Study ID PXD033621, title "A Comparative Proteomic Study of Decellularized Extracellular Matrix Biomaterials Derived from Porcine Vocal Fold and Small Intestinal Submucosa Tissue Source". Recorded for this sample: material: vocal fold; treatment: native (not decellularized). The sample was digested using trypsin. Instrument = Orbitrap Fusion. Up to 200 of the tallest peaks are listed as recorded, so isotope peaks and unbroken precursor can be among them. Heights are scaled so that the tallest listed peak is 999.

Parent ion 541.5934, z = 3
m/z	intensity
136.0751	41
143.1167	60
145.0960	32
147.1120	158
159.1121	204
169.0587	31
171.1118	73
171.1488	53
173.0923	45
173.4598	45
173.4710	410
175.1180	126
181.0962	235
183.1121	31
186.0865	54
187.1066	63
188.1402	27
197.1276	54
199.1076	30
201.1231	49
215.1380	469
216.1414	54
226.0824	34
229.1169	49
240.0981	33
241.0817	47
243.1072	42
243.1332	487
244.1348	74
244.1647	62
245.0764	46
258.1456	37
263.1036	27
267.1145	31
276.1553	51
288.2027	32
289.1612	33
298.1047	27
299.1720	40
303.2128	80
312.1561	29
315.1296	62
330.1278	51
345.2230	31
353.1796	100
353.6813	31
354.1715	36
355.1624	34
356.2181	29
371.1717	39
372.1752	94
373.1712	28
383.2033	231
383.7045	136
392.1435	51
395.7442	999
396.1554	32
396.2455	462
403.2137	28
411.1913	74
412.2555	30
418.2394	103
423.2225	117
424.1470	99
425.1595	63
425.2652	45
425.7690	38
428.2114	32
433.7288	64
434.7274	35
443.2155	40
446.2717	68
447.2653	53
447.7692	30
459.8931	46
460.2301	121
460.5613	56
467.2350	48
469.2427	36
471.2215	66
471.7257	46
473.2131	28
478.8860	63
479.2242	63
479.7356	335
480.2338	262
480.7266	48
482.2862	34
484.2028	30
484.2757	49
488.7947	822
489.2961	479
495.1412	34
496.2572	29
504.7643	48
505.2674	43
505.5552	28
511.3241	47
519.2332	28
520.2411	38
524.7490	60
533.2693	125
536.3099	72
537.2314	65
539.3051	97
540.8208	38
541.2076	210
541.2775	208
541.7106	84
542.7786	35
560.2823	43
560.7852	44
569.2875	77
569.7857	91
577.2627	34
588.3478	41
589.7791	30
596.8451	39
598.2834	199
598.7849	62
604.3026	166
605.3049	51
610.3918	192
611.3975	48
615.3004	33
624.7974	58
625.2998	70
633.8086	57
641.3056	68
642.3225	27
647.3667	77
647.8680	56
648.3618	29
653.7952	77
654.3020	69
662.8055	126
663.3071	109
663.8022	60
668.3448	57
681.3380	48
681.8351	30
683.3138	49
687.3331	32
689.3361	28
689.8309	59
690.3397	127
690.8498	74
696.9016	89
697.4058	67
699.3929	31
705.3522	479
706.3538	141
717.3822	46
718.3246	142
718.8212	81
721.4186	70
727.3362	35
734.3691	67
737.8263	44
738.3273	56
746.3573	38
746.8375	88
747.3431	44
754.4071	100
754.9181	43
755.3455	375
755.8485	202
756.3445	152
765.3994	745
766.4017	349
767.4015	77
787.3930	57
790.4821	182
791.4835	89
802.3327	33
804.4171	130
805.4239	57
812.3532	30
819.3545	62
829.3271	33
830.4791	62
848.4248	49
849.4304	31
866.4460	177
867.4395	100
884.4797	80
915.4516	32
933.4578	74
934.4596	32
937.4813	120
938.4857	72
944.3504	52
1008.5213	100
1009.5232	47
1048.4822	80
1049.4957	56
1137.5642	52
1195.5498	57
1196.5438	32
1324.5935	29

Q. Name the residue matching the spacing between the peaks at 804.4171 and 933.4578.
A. A gap of 129.0407 fits glutamate (E), residue mass 129.0426.

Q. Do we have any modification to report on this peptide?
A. No.

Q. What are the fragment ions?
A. 147.1120 y1 +K; 303.2128 y2 +R; 418.2394 y3 +D; 533.2693 y4 +D; 604.3026 y5 +A; 705.3522 y6 +T; 353.1796 y6++; 804.4171 y7 +V; 933.4578 y8 +E; 467.2350 y8++; 1048.4822 y9 +D; 524.7490 y9++; 1195.5498 y10 +F; 598.2834 y10++; 1324.5935 y11 +E; 662.8055 y11++; 755.3455 y13++ +GQ; 171.1118 b2 +LG; 299.1720 b3 +Q; 428.2114 b4 +E; 819.3545 b7 +FDE; 687.3331 y6-H2O; 787.3930 y7-NH3; 915.4516 y8-H2O; 589.7791 y10-NH3++; 653.7952 y11-H2O++; 718.3246 y12-NH3++; 746.8375 y13-NH3++; 411.1913 b4-NH3; 802.3327 b7-NH3; 143.1167 a2; 315.1296 internal GQE; 392.1435 internal EFD; 353.6813 y6++ M+1; 598.7849 y10++ M+1; 605.3049 y5 M+1; 654.3020 y11-H2O++ M+1; 663.3071 y11++ M+1; 706.3538 y6 M+1; 718.8212 y12-NH3++ M+1; 747.3431 y13-NH3++ M+1; 755.8485 y13++ M+1; 756.3445 y13++ M+2; 805.4239 y7 M+1; 934.4596 y8 M+1; 1196.5438 y10 M+1

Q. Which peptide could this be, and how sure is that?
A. LGQEFDEVTADDRK [almost certain]

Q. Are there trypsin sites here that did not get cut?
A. No cut occurred after R13, so the count is 1.

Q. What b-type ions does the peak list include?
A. b2, b3, b4 and b7.

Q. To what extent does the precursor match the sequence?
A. With a calculated m/z of 541.5934, the error comes to 0.0 ppm.